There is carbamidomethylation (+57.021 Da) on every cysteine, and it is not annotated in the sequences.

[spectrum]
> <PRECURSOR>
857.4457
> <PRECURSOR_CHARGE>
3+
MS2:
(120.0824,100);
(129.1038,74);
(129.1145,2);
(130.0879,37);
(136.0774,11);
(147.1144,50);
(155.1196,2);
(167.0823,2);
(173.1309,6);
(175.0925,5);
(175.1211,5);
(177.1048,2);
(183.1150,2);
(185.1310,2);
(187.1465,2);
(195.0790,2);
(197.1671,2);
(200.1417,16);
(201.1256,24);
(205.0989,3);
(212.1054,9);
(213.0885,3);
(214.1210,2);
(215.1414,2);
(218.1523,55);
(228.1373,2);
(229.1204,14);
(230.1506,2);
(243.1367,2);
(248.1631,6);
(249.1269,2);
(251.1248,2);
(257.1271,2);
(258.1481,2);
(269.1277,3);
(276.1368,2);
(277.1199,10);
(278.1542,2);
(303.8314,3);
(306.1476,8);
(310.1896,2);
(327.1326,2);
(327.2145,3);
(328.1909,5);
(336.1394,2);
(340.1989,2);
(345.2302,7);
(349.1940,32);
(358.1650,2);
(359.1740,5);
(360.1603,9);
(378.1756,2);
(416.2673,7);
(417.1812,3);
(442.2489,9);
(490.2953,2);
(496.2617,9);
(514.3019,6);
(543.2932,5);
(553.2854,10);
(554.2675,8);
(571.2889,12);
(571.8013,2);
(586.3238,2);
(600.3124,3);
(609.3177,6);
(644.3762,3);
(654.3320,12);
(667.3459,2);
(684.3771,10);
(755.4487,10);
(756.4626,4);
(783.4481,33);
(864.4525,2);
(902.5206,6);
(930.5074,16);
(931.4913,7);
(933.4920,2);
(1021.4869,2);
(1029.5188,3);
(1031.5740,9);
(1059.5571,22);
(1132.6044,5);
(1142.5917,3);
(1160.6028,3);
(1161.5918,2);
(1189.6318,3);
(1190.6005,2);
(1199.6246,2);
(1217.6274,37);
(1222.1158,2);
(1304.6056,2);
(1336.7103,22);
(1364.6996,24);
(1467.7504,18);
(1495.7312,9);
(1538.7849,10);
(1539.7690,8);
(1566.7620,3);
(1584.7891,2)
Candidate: IGRDELVFETGFM(ox)AKQANGSVLAT
Reliability: 98%
Molecular formula: C112H180N30O37S
Error: +11.9 ppm
Bond coverage: 12 of 23
Order taken from the database: I1-R3, M13-G19, S20-L22, A23-T24
Peak assignments: 120.0824 -> imm(F); 129.1145 -> imm(R); 306.1476 -> TGF internal; 310.1896 -> b3-NH3; 327.2145 -> b3; 358.1650 -> DEL internal; 360.1603 -> FET-H2O internal; 378.1756 -> FET internal; 442.2489 -> b4; 490.2953 -> y5; 543.2932 -> a5; 553.2854 -> b5-H2O; 554.2675 -> b5-NH3; 571.2889 -> b5; 571.8013 -> b10-H2O++; 600.3124 -> b11-H2O++; 609.3177 -> b11++; 667.3459 -> b6-NH3; 684.3771 -> b6; 755.4487 -> a7; 756.4626 -> a7 iso1; 783.4481 -> b7; 902.5206 -> a8; 930.5074 -> b8; 1031.5740 -> a9; 1059.5571 -> b9; 1132.6044 -> a10; 1142.5917 -> b10-H2O; 1160.6028 -> b10; 1161.5918 -> b10 iso1; 1189.6318 -> y12-NH3; 1190.6005 -> b22++; 1199.6246 -> b11-H2O; 1217.6274 -> b11; 1336.7103 -> a12; 1364.6996 -> b12

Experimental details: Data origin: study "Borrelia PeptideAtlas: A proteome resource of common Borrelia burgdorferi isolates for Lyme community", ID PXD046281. The sample was sourced from Borreliella burgdorferi.